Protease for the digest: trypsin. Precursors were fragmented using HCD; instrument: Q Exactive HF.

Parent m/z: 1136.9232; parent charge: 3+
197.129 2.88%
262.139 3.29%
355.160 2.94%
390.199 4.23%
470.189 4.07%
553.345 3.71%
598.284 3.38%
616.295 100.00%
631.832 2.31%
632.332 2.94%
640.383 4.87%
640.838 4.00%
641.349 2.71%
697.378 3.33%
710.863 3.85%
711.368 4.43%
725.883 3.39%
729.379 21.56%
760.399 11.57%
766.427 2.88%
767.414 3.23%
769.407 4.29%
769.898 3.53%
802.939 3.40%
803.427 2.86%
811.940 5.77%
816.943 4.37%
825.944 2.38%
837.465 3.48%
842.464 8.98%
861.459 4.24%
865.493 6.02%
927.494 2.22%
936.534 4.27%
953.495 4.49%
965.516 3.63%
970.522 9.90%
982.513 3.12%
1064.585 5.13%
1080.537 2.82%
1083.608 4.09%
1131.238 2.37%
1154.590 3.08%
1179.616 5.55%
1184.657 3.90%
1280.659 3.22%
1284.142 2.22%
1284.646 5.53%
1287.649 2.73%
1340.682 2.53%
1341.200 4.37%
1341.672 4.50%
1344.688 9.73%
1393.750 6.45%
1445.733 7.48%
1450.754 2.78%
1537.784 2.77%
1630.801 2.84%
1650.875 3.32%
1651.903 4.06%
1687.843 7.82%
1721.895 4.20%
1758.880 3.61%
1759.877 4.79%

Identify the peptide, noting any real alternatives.
  VPLSRSPQAQDTLGSLAGGQTGCTIQLLPEQDK (99%)

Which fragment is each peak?
262.139 = y(2) | 390.199 = y(3) | 616.295 = y(5) | 729.379 = y(6) | 842.464 = y(7) | 970.522 = y(8) | 1083.608 = y(9) | 1184.657 = y(10) | 1287.649 = y(11) | 1344.688 = y(12) | 1445.733 = y(13) | 1630.801 = y(15) | 1687.843 = y(16) | 1758.880 = y(17) | 197.129 = b(2) | 553.345 = b(5) | 640.383 = b(6) | 865.493 = b(8) | 936.534 = b(9) | 1064.585 = b(10) | 1179.616 = b(11) | 1280.659 = b(12) | 640.838 = b(12)^2 | 1393.750 = b(13) | 697.378 = b(13)^2 | 1450.754 = b(14) | 725.883 = b(14)^2 | 1537.784 = b(15) | 769.407 = b(15)^2 | 1650.875 = b(16) | 825.944 = b(16)^2 | 1721.895 = b(17) | 861.459 = b(17)^2 | 982.513 = b(20)^2 | 1284.142 = b(26)^2 | 1340.682 = b(27)^2 | 598.284 = y(5)-18 | 711.368 = y(6)-18 | 953.495 = y(8)-17 | 631.832 = b(12)-18^2 | 632.332 = b(12)-17^2 | 760.399 = b(15)-18^2 | 816.943 = b(16)-18^2 | 1154.590 = b(24)-18^2 | 1131.238 = prec-17^3 | 355.160 = int PEQ | 470.189 = int PEQD | 1284.646 = b(26)^2 M+1 | 1759.877 = y(17) M+1

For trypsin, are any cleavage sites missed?
Missed cleavage count: 1; located after R5.

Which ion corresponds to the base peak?
At m/z 616.295 the ion is y(5), which denotes the last 5 residues (PEQDK), charge 1+.